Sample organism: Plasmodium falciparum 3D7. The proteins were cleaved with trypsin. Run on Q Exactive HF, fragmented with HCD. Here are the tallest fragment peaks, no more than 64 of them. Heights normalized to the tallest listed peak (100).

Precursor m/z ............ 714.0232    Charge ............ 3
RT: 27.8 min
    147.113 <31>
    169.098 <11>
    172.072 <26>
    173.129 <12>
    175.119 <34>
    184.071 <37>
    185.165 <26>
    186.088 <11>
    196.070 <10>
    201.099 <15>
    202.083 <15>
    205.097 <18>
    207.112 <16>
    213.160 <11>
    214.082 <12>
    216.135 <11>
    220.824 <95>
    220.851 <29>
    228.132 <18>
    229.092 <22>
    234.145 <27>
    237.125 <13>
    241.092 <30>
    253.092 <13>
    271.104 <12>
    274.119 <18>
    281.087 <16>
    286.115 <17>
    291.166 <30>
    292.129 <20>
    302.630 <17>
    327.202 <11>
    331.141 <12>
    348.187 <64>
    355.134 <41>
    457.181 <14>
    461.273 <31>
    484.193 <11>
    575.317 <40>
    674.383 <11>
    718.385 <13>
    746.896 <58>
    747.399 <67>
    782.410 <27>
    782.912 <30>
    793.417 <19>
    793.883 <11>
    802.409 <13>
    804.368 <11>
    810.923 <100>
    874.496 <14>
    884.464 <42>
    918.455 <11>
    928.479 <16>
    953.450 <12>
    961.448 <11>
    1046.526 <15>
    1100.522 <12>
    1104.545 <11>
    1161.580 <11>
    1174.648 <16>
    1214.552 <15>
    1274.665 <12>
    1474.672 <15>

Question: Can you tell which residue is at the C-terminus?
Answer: Lysine, symbol K.

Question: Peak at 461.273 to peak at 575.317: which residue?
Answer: Observed difference: 114.044. Matching residue: asparagine (N). Residue mass: 114.043.

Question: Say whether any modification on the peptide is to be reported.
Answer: The answer is no.

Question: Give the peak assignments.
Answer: 147.113 y1, 172.072 b3, 184.071 int(GGS-H2O), 185.165 int(LV-CO), 186.088 int(GAG), 201.099 a4, 202.083 int(GGS), 205.097 int(FG), 213.160 int(LV), 216.135 y2-H2O, 228.132 int(NL), 229.092 b4, 234.145 y2, 274.119 int(GSF-H2O), 286.115 b5, 291.166 y3, 292.129 int(GSF), 327.202 int(LVN), 348.187 y4, 355.134 b6-H2O, 461.273 y5, 575.317 y6, 674.383 y7, 718.385 y15++, 746.896 y16++, 747.399 y16++ isotope, 782.410 y17++, 782.912 y17++ isotope, 802.409 y18-NH3++, 810.923 y18++, 874.496 y9, 884.464 y19++, 1174.648 y12

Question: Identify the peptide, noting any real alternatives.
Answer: GGGGGSFGAGGGFGSRSLVNLGGSK
Confidence: 99%

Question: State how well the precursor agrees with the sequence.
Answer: Expected m/z 714.0225; deviation +1.0 ppm.

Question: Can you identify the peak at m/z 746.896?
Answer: It is y16++ at m/z 746.896: the last 16 residues (GGGFGSRSLVNLGGSK), charge 2+.